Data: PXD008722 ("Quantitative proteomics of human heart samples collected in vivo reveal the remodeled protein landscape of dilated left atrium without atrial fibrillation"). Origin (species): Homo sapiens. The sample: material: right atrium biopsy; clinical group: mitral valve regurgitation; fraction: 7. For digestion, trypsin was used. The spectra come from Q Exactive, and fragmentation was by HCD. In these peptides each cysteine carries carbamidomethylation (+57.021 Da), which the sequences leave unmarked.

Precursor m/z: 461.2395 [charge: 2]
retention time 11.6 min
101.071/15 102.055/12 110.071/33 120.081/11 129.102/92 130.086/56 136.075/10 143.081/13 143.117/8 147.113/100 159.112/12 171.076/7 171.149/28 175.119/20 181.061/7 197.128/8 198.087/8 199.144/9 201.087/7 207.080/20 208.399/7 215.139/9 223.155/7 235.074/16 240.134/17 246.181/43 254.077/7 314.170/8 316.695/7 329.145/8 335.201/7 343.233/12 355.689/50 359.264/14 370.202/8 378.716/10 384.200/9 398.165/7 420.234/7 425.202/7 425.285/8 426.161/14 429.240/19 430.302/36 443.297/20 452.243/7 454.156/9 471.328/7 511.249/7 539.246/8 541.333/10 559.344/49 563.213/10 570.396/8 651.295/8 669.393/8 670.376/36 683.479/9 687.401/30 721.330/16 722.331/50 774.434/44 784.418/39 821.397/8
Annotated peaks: 101.071 Imm-Q | 102.055 Imm-E | 129.102 y1-H2O | 130.086 y1-NH3 | 147.113 y1 | 171.076 b2-CH4SO | 201.087 internal EA | 207.080 a2 | 235.074 b2 | 246.181 y2 | 314.170 internal EAL | 329.145 internal QEA | 335.201 y6-H2O++ | 359.264 y3 | 378.716 y7-H2O++ | 429.240 parent-CH4SO++ | 430.302 y4 | 541.333 y5-H2O | 559.344 y5 | 563.213 b5 | 669.393 y6-H2O | 670.376 y6-NH3 | 687.401 y6 | 774.434 y7
Possible peptides:
  M[Oxidation]SQEALVK - very strong
Molecular formula: C38H68N10O14S | Intensity explained: 55% | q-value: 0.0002 | Source protein: Isoform 6 of Titin (TTN, Q8WZ42-6) | Organism: Homo sapiens